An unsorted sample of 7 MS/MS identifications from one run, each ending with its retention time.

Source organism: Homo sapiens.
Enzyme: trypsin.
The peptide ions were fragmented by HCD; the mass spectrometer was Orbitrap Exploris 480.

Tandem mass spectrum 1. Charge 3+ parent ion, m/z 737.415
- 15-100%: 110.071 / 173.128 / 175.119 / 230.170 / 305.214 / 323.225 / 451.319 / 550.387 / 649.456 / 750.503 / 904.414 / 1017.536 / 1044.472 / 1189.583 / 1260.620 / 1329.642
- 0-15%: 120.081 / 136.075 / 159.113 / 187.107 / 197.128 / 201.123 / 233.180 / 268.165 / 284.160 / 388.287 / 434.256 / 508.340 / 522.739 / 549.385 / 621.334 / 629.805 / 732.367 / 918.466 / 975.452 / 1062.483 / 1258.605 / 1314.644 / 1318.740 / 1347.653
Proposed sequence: VSVPTHPEAVGDASLTVVK(+304.21) 99%
Annotated peaks:
* 451.319 = y1+
* 550.387 = y2+
* 649.456 = y3+
* 750.503 = y4+
* 187.107 = b2+
* 621.334 = b6+
* 918.466 = b9+
* 1017.536 = b10+
* 1189.583 = b12+
* 1260.620 = b13+
* 1347.653 = b14+
* 268.165 = b3-H2O+
* 1329.642 = b14-H2O+
* 159.113 = a2+
* 173.128 = internal-SL-CO
* 197.128 = internal-VP
* 201.123 = internal-SL
* 284.160 = internal-SVP
* 110.071 = imm(H)
* 305.214 = tag ion
Recorded at 70.3 min

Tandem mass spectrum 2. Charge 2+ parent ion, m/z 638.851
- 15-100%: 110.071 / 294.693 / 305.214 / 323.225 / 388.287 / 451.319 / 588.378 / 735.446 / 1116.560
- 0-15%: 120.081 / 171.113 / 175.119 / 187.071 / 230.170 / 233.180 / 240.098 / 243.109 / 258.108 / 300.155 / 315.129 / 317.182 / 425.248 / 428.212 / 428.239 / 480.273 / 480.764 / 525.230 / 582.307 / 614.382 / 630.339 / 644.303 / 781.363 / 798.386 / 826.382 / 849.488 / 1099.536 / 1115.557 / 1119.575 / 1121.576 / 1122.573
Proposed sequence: LGEQNFHK(+304.21) 99%
Annotated peaks:
* 451.319 = y1+
* 588.378 = y2+
* 735.446 = y3+
* 849.488 = y4+
* 425.248 = y4++
* 582.307 = y7++
* 171.113 = b2+
* 300.155 = b3+
* 428.212 = b4+
* 826.382 = b7+
* 480.764 = y5-NH3++
* 525.230 = b5-NH3+
* 798.386 = a7+
* 630.339 = p-NH3++
* 187.071 = internal-GE
* 240.098 = internal-EQ-H2O
* 243.109 = internal-QN
* 258.108 = internal-EQ
* 315.129 = internal-GEQ
* 110.071 = imm(H)
* 120.081 = imm(F)
* 305.214 = tag ion
Recorded at 32.7 min

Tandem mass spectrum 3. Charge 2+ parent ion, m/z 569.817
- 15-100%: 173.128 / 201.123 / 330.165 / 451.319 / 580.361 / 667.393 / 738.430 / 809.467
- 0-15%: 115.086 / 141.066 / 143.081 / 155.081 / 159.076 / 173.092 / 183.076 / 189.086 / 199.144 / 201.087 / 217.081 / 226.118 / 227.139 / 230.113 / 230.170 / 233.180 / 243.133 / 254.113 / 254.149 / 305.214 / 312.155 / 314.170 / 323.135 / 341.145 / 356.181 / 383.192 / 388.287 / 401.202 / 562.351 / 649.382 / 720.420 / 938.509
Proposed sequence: SLEAASEK(+304.21) 99%
Annotated peaks:
* 451.319 = y1+
* 580.361 = y2+
* 667.393 = y3+
* 738.430 = y4+
* 809.467 = y5+
* 938.509 = y6+
* 201.123 = b2+
* 330.165 = b3+
* 401.202 = b4+
* 562.351 = y2-H2O+
* 649.382 = y3-H2O+
* 720.420 = y4-H2O+
* 312.155 = b3-H2O+
* 383.192 = b4-H2O+
* 173.128 = a2+
* 115.086 = internal-AA-CO
* 141.066 = internal-AS-H2O
* 143.081 = internal-AA
* 159.076 = internal-AS
* 173.092 = internal-EA-CO
* 183.076 = internal-EA-H2O
* 189.086 = internal-SE-CO
* 201.087 = internal-EA
* 217.081 = internal-SE
* 230.113 = internal-AAS
* 243.133 = internal-LE
* 314.170 = internal-LEA
* 305.214 = tag ion
Recorded at 29.9 min

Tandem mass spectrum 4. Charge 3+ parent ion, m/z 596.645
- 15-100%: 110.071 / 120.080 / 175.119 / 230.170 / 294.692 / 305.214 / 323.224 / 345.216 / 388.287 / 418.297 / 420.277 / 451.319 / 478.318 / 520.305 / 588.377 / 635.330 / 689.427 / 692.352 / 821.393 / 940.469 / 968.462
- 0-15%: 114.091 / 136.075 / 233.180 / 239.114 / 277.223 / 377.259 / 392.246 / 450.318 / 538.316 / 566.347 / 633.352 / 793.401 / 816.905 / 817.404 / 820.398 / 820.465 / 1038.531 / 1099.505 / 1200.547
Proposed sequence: (+304.21)-SQN(+0.98)GEFMTHK(+304.21) 99%
Annotated peaks:
* 451.319 = y1+
* 588.377 = y2+
* 294.692 = y2++
* 689.427 = y3+
* 345.216 = y3++
* 820.465 = y4+
* 392.246 = b1+
* 520.305 = b2+
* 635.330 = b3+
* 692.352 = b4+
* 821.393 = b5+
* 968.462 = b6+
* 1099.505 = b7+
* 1200.547 = b8+
* 793.401 = a5+
* 940.469 = a6+
* 239.114 = internal-TH
* 110.071 = imm(H)
* 120.080 = imm(F)
* 305.214 = tag ion
Recorded at 46.3 min

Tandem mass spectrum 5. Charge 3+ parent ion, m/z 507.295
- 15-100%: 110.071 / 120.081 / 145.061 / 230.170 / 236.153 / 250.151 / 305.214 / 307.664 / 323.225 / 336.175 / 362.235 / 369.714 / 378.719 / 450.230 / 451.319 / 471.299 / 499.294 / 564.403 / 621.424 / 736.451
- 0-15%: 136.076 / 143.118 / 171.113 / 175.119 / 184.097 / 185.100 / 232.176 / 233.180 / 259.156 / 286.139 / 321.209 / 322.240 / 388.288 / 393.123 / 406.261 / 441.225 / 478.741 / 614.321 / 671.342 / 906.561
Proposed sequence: (+304.21)-GHN(+0.98)GLDGLK(+304.21) 99%
Annotated peaks:
* 451.319 = y1+
* 564.403 = y2+
* 621.424 = y3+
* 736.451 = y4+
* 906.561 = y6+
* 362.235 = b1+
* 499.294 = b2+
* 250.151 = b2++
* 614.321 = b3+
* 307.664 = b3++
* 671.342 = b4+
* 336.175 = b4++
* 450.230 = b6++
* 478.741 = b7++
* 441.225 = b6-H2O++
* 471.299 = a2+
* 143.118 = internal-GL-CO
* 171.113 = internal-GL
* 286.139 = internal-N(+0.98)GL
* 110.071 = imm(H)
* 305.214 = tag ion
Recorded at 53.4 min

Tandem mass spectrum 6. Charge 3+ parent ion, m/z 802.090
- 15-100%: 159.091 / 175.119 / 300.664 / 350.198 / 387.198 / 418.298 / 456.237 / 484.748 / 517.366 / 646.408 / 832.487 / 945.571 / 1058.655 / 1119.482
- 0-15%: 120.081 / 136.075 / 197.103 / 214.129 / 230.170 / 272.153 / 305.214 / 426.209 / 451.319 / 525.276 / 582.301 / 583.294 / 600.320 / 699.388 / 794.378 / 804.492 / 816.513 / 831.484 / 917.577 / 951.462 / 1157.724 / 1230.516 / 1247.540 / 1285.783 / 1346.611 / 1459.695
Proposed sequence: (+304.21)-LVEWIIVQC(+47.98)GPDVGRPDR 90%
Annotated peaks:
* 175.119 = y1+
* 387.198 = y3+
* 272.153 = y4++
* 600.320 = y5+
* 300.664 = y5++
* 699.388 = y6+
* 350.198 = y6++
* 456.237 = y8++
* 484.748 = y9++
* 1119.482 = y10+
* 1247.540 = y11+
* 1346.611 = y12+
* 1459.695 = y13+
* 418.298 = b1+
* 517.366 = b2+
* 646.408 = b3+
* 832.487 = b4+
* 945.571 = b5+
* 1058.655 = b6+
* 1157.724 = b7+
* 1285.783 = b8+
* 583.294 = y5-NH3+
* 951.462 = y9-NH3+
* 1230.516 = y11-NH3+
* 804.492 = a4+
* 917.577 = a5+
* 214.129 = internal-GR
* 426.209 = internal-GRPD
* 525.276 = internal-PDVGR
* 159.091 = imm(W)
* 305.214 = tag ion
Recorded at 101.2 min

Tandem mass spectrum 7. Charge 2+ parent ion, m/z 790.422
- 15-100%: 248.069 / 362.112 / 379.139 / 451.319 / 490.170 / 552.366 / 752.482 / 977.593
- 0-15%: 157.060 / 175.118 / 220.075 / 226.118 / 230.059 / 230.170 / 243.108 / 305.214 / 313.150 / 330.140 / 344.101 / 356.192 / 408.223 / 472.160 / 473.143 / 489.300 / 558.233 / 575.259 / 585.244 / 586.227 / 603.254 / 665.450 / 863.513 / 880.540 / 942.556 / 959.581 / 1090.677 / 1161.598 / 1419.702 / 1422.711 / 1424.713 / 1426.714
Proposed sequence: C(+57.02)SNQLPQSITK(+304.21) 99%
Annotated peaks:
* 451.319 = y1+
* 552.366 = y2+
* 665.450 = y3+
* 752.482 = y4+
* 880.540 = y5+
* 977.593 = y6+
* 489.300 = y6++
* 1090.677 = y7+
* 248.069 = b2+
* 362.112 = b3+
* 490.170 = b4+
* 603.254 = b5+
* 863.513 = y5-NH3+
* 959.581 = y6-H2O+
* 230.059 = b2-H2O+
* 344.101 = b3-H2O+
* 472.160 = b4-H2O+
* 473.143 = b4-NH3+
* 585.244 = b5-H2O+
* 586.227 = b5-NH3+
* 220.075 = a2+
* 575.259 = a5+
* 226.118 = internal-PQ
* 243.108 = internal-NQ
* 313.150 = internal-PQS
* 330.140 = internal-SNQ
* 356.192 = internal-NQL
* 305.214 = tag ion
Recorded at 51.3 min